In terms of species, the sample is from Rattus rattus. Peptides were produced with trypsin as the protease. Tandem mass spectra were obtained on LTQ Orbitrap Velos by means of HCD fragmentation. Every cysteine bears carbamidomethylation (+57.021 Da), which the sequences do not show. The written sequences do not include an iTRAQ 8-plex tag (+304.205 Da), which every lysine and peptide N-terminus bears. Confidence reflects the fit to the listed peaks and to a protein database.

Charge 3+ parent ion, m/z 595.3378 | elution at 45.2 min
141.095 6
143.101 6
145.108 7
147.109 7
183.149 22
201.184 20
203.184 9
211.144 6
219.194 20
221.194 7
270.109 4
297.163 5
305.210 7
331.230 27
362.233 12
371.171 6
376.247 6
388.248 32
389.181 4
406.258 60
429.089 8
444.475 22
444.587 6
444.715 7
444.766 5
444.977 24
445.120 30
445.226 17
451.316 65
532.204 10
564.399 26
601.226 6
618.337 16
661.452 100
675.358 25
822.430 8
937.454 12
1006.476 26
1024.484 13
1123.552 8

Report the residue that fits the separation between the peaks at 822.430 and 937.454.
The observed gap, 115.024, agrees with the residue mass of aspartate (D), 115.027.

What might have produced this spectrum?
TPDGFDSVPLK, probability 0.99

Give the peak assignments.
183.149 [internal PL-CO] | 211.144 [internal PL] | 270.109 [internal PDG] | 305.210 [intact tag] | 331.230 [y3++] | 406.258 [b1] | 451.316 [y1] | 532.204 [internal PDGFD] | 564.399 [y2] | 618.337 [b3] | 661.452 [y3] | 675.358 [b4] | 822.430 [b5] | 937.454 [b6] | 1006.476 [b7-H2O] | 1024.484 [b7] | 1123.552 [b8]

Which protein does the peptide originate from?
Endosome/lysosome-associated apoptosis and autophagy regulator 1 (Elapor1, B2RYC5, Rattus norvegicus), residues 731 to 741.

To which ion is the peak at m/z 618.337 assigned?
m/z 618.337, ion b3, the first 3 residues (TPD), charge 1+.

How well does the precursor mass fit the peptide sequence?
Expected m/z 595.3399; deviation -3.4 ppm.

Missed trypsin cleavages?
Missed sites: 0.